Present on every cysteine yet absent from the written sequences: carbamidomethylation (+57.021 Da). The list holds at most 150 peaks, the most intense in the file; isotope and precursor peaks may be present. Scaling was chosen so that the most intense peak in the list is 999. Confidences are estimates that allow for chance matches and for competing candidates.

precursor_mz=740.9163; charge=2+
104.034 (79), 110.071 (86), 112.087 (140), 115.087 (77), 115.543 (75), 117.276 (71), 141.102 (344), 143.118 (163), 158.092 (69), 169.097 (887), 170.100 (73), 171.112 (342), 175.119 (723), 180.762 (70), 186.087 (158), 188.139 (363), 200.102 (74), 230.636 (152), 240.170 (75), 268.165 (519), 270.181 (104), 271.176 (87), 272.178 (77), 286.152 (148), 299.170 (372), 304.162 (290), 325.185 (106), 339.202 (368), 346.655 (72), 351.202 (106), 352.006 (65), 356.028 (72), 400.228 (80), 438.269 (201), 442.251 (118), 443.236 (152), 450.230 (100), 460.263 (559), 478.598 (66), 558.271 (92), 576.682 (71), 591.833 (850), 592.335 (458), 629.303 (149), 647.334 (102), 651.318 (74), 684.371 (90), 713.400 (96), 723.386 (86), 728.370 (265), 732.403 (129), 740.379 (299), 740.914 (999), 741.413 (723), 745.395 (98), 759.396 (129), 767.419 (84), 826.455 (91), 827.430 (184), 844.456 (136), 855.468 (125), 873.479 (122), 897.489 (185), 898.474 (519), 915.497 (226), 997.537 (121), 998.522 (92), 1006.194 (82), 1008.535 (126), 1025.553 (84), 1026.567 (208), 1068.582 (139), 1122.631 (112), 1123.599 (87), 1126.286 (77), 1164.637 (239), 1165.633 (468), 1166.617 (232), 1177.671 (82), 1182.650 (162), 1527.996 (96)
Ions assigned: 175.119 y1, 304.162 y2, 460.263 y3, 745.395 y6, 844.456 y7, 915.497 y8, 1182.650 y11, 591.833 y11²⁺, 684.371 y13²⁺, 171.112 b2, 299.170 b3, 1177.671 b12, 158.092 y1-NH3, 286.152 y2-H2O, 442.251 y3-H2O, 443.236 y3-NH3, 558.271 y4-NH3, 629.303 y5-NH3, 728.370 y6-NH3, 826.455 y7-H2O, 827.430 y7-NH3, 897.489 y8-H2O, 898.474 y8-NH3, 997.537 y9-NH3, 1068.582 y10-NH3, 1164.637 y11-H2O, 1165.633 y11-NH3, 450.230 b5-NH3, 143.118 a2, 271.176 a3, 732.403 precursor-NH3²⁺, 740.914 precursor²⁺, 141.102 PA-CO internal, 169.097 PA internal, 186.087 GQ internal, 268.165 PAV internal, 270.181 VAV internal, 339.202 PAVA internal, 438.269 PAVAV internal, 112.087 immonium R-NH3, 170.100 PA internal isotope, 592.335 y11²⁺ isotope, 741.413 precursor²⁺ isotope
Peptide matches:
1. LGQPAVAVVADRER, secure
Modifications: none; Formula: C63H109N21O20; Mass error: +1.5 ppm; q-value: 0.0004; Protein match: Fungal lipase-type domain-containing protein (CHLRE_09g390615v5, A0A2K3DE56); Position in protein: 178-191; Observed mass: 1479.818 Da

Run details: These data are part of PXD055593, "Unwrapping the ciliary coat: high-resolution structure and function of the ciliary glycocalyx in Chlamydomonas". The biological source of the sample is Chlamydomonas reinhardtii. Enzyme used for proteolysis: trypsin. The measurements used Q Exactive HF as the mass spectrometer and HCD for fragmentation.